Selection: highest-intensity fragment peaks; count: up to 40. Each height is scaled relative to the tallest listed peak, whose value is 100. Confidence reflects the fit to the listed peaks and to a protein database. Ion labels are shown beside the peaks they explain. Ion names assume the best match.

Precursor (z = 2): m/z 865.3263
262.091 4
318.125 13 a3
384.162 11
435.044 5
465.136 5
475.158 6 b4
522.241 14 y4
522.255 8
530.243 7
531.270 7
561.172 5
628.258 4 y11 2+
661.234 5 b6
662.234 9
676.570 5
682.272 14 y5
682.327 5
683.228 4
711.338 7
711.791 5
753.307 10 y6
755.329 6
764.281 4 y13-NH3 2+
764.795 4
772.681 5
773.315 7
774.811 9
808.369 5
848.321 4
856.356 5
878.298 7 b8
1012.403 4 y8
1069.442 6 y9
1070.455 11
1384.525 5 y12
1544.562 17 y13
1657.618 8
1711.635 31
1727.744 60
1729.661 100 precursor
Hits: {"ANC(+57.02)EGEGC(+57.02)VAC(+57.02)SQC(+57.02)K": "99%"}
Modified residues: carbamidomethylation on C3, carbamidomethylation on C8, carbamidomethylation on C11 and carbamidomethylation on C14
Matched intensity: 46%
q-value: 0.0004
Specificity: one end was not made by the enzyme
Residues whose order the peaks leave open: A1-N2, G5-E6, S12-K15

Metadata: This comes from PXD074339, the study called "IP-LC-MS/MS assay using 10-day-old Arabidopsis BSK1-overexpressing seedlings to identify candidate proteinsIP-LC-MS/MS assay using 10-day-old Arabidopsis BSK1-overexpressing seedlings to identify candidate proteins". The sample comes from Arabidopsis thaliana. Seedling proteins extracted in sucrose/Tris buffer, anti-GFP magnetic bead immunoprecipitation, DTT reduction, iodoacetamide alkylation, trypsin digestion; Easy-nLC 1200 coupled to timsTOF Pro LC-MS/MS. Sample details: material: seedlings; time: 10 days; extract: anti-GFP immunoprecipitation. Digestion was done with trypsin. Fragmentation: CID; instrument: timsTOF Pro.